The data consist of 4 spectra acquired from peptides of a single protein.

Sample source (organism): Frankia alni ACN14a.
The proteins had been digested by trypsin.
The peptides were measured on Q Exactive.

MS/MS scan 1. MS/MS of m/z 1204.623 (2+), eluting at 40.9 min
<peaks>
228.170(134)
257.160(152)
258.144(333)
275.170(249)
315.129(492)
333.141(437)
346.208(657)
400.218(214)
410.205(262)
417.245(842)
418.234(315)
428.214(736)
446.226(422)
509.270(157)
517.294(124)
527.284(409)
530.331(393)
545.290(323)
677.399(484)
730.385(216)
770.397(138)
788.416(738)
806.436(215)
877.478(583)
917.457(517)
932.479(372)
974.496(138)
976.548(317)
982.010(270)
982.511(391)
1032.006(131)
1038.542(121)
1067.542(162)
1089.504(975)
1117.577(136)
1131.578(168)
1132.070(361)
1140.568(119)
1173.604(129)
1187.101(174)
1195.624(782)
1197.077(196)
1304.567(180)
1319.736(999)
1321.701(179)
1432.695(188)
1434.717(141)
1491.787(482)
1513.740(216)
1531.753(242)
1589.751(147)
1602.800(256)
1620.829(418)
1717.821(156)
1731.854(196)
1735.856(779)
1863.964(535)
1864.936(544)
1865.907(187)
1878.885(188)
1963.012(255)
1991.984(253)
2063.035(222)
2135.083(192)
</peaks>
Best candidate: SSGTIVKDEGDGGTKVAEFLAAQK (prob. 99%)
Peak annotations: 275.170 [y2]; 346.208 [y3]; 417.245 [y4]; 530.331 [y5]; 677.399 [y6]; 806.436 [y7]; 877.478 [y8]; 976.548 [y9]; 1319.736 [y13]; 1491.787 [y15]; 1620.829 [y16]; 1735.856 [y17]; 1863.964 [y18]; 932.479 [y18^2+]; 1963.012 [y19]; 982.010 [y19^2+]; 1038.542 [y20^2+]; 1117.577 [y22^2+]; 333.141 [b4]; 446.226 [b5]; 545.290 [b6]; 788.416 [b8]; 917.457 [b9]; 1089.504 [b11]; 1432.695 [b15]; 1531.753 [b16]; 1602.800 [b17]; 1731.854 [b18]; 1878.885 [b19]; 1991.984 [b20]; 2063.035 [b21]; 1032.006 [b21^2+]; 1067.542 [b22^2+]; 1131.578 [b23^2+]; 257.160 [y2-18]; 258.144 [y2-17]; 400.218 [y4-17]; 1717.821 [y17-18]; 315.129 [b4-18]; 428.214 [b5-18]; 527.284 [b6-18]; 770.397 [b8-18]; 1513.740 [b16-18]; 1195.624 [precursor-18^2+]; 228.170 [internal VK]; 982.511 [y19^2+ isotope]; 1132.070 [b23^2+ isotope]

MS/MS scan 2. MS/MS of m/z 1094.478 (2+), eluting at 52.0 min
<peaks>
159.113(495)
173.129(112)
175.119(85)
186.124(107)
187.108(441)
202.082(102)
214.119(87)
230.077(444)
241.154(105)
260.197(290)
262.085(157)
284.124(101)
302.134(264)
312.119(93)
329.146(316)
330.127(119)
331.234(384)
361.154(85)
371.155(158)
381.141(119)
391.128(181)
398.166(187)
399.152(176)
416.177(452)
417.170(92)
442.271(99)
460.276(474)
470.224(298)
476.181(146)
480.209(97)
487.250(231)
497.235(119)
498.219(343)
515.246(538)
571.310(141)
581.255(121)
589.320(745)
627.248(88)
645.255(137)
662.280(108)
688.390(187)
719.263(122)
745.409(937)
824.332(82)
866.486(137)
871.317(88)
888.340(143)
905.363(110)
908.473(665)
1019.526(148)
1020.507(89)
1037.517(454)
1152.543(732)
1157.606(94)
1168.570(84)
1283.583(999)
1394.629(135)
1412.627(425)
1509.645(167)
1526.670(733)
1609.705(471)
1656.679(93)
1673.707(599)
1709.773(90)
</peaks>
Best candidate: SVDNVM(+15.99)NEMDEYGVEEALK (prob. 99%)
Peak annotations: 260.197 [y2]; 331.234 [y3]; 460.276 [y4]; 589.320 [y5]; 688.390 [y6]; 745.409 [y7]; 908.473 [y8]; 1037.517 [y9]; 1152.543 [y10]; 1283.583 [y11]; 1412.627 [y12]; 1526.670 [y13]; 1673.707 [y14]; 187.108 [b2]; 302.134 [b3]; 416.177 [b4]; 515.246 [b5]; 662.280 [b6]; 905.363 [b8]; 442.271 [y4-18]; 571.310 [y5-18]; 1509.645 [y13-17]; 1609.705 [y14-64]; 1656.679 [y14-17]; 284.124 [b3-18]; 398.166 [b4-18]; 399.152 [b4-17]; 497.235 [b5-18]; 498.219 [b5-17]; 645.255 [b6-17]; 888.340 [b8-17]; 159.113 [a2]; 487.250 [a5]; 186.124 [internal NV-28]; 202.082 [internal DN-28]; 214.119 [internal NV]; 230.077 [internal DN]; 262.085 [internal M(+15.99)N]; 312.119 [internal EEA-18]; 329.146 [internal VDN]; 330.127 [internal EEA]; 361.154 [internal NVM(+15.99)]; 391.128 [internal M(+15.99)NE]; 476.181 [internal DNVM(+15.99)]

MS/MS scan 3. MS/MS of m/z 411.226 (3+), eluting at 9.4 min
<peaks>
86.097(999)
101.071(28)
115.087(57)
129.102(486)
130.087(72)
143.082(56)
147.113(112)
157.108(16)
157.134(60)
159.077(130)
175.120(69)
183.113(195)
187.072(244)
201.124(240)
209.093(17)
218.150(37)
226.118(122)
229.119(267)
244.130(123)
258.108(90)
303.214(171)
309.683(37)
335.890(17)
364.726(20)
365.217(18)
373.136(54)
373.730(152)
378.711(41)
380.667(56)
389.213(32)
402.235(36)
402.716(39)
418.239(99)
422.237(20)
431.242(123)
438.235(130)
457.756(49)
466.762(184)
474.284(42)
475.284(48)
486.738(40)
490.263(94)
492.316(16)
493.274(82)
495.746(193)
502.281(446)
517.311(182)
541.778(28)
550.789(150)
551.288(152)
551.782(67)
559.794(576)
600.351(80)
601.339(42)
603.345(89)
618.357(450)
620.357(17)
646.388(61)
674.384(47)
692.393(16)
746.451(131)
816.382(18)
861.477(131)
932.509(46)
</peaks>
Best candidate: LDAADKTVDRK (prob. 99%)
Peak annotations: 147.113 [y1]; 303.214 [y2]; 418.239 [y3]; 517.311 [y4]; 618.357 [y5]; 309.683 [y5^2+]; 746.451 [y6]; 373.730 [y6^2+]; 861.477 [y7]; 431.242 [y7^2+]; 932.509 [y8]; 466.762 [y8^2+]; 502.281 [y9^2+]; 559.794 [y10^2+]; 229.119 [b2]; 129.102 [y1-18]; 130.087 [y1-17]; 600.351 [y5-18]; 364.726 [y6-18^2+]; 365.217 [y6-17^2+]; 422.237 [y7-18^2+]; 457.756 [y8-18^2+]; 493.274 [y9-18^2+]; 550.789 [y10-18^2+]; 201.124 [a2]; 115.087 [internal AA-28]; 143.082 [internal AA]; 159.077 [internal DA-28]; 187.072 [internal DA]; 244.130 [internal DK]; 258.108 [internal DAA]; 373.136 [internal DAAD]; 86.097 [immonium L/I]; 551.288 [y10-18^2+ isotope]

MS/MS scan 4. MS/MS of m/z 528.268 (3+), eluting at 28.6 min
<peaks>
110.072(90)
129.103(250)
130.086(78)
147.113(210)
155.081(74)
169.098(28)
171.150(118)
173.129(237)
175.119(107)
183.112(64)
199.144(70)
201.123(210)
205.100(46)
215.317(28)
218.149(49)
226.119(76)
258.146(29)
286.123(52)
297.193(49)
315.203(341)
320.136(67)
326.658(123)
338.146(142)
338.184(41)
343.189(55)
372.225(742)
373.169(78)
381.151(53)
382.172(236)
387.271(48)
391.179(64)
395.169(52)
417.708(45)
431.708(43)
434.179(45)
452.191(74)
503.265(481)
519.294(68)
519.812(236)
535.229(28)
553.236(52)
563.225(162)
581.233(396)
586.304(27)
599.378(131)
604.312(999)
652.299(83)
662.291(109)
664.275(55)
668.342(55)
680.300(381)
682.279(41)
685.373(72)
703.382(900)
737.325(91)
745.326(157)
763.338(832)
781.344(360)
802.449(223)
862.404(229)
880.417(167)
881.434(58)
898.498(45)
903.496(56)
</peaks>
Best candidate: EAHGGEVTVVTMGPAK (prob. 99%)
Peak annotations: 147.113 [y1]; 218.149 [y2]; 315.203 [y3]; 372.225 [y4]; 503.265 [y5]; 604.312 [y6]; 703.382 [y7]; 802.449 [y8]; 903.496 [y9]; 338.146 [b3]; 395.169 [b4]; 452.191 [b5]; 581.233 [b6]; 680.300 [b7]; 781.344 [b8]; 391.179 [b8^2+]; 880.417 [b9]; 129.103 [y1-18]; 130.086 [y1-17]; 201.123 [y2-17]; 297.193 [y3-18]; 586.304 [y6-18]; 685.373 [y7-18]; 343.189 [y7-18^2+]; 320.136 [b3-18]; 434.179 [b5-18]; 563.225 [b6-18]; 662.291 [b7-18]; 763.338 [b8-18]; 382.172 [b8-18^2+]; 862.404 [b9-18]; 431.708 [b9-18^2+]; 553.236 [a6]; 155.081 [internal GP]; 169.098 [internal PA]; 171.150 [internal VV-28]; 199.144 [internal VV]; 226.119 [internal GPA]; 286.123 [internal MGP]; 381.151 [internal HGGE]; 110.072 [immonium H]

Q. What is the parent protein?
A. Electron transfer flavoprotein subunit beta (fixA, Q0RDG6).

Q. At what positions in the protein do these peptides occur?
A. LDAADKTVDRK (19-29), SVDNVMNEMDEYGVEEALK (30-48), EAHGGEVTVVTMGPAK (51-66), SSGTIVKDEGDGGTKVAEFLAAQK (236-259).

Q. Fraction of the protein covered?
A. The coverage comes to 70 of 261 residues, or 27%.